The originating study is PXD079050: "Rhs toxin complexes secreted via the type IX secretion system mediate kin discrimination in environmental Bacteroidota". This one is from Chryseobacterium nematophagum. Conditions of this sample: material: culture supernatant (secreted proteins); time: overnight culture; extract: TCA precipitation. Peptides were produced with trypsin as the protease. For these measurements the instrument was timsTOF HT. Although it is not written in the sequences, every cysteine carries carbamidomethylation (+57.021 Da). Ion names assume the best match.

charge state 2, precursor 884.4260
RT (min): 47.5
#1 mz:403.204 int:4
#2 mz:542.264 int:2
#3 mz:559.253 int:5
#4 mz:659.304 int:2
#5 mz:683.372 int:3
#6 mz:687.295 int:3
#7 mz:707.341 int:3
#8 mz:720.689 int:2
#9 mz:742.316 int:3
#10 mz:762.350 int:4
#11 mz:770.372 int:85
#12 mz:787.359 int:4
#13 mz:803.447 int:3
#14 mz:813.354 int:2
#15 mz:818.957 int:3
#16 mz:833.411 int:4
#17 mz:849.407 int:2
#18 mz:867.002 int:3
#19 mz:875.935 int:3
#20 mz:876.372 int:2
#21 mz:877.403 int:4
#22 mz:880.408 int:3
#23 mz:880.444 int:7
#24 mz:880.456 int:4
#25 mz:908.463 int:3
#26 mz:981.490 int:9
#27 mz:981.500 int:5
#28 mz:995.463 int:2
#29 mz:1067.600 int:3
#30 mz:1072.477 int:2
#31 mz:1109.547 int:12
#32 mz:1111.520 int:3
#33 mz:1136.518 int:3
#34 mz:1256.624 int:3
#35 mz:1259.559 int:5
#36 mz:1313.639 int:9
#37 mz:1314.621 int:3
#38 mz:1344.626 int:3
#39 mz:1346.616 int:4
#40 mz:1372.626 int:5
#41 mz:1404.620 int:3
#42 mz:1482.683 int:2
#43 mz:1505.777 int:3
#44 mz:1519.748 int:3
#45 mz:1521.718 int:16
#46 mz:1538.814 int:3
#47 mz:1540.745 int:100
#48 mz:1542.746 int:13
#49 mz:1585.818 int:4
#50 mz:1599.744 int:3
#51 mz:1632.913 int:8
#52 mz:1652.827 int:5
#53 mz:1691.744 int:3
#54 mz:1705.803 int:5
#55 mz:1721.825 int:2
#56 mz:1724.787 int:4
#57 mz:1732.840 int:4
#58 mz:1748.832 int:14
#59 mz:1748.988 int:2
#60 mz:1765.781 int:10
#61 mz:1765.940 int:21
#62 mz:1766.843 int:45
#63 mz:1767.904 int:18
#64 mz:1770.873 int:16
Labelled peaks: 880.444 is y7 | 981.490 is y8 +T | 1109.547 is y9 +Q | 1256.624 is y10 +F | 1313.639 is y11 +G | 770.372 is y13^2 +PE | 1652.827 is y14 +L | 659.304 is b6 | 787.359 is b7 +Q | 1521.718 is y13-H2O | 1346.616 is b12-H2O | 559.253 is internal-PEGFQ
Best candidate: DLPEGFQTSEFLQEK
ID confidence: 99%
Molecular formula: C79H118N18O28; Calculated monoisotopic mass: 1766.8363 Da; Share of listed intensity explained: 30%; Bonds covered: 7 of 14; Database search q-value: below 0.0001; From protein: Acetyl-coenzyme A carboxylase carboxyl transferase subunit beta (accD, A0A3M7LE86); Position in protein: 243-257; Taxon: Chryseobacterium nematophagum; Measured neutral mass: 1766.837 Da; Order taken from the database: P3-E4, S9-K15